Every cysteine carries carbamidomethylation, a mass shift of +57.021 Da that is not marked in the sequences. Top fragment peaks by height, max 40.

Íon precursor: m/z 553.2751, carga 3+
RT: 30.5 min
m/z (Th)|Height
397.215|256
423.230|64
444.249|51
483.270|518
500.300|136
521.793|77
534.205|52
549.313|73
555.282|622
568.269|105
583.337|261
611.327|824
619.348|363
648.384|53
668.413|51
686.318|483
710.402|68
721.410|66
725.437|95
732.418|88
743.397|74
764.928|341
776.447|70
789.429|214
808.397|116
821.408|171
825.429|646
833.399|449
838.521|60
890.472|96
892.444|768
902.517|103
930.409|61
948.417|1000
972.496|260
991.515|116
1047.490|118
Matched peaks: [(397.215, "y3+"), (483.270, "b4+"), (555.282, "y5+"), (583.337, "a5+"), (611.327, "b5+"), (686.318, "y6+"), (710.402, "b6+"), (808.397, "b7-NH3+"), (825.429, "b7+"), (833.399, "y7+"), (930.409, "y8-H2O+"), (948.417, "y8+"), (972.496, "b8+"), (1047.490, "y9+")]
Sequence: TRPQQVDFMSAYSK [very strong]
Modifications: none
Precursor mass error: +6.3 ppm
Share of listed intensity explained: 63%
Backbone bonds with an ion: 7 of 13
Precursor neutral mass: 1656.803 Da
Stretches of unproven order: T1-Q4, S10-A11, Y12-K14

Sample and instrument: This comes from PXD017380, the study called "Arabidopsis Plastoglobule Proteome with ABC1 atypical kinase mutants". Sample: Arabidopsis thaliana. Digestion protease: trypsin. The instrument used was Q Exactive.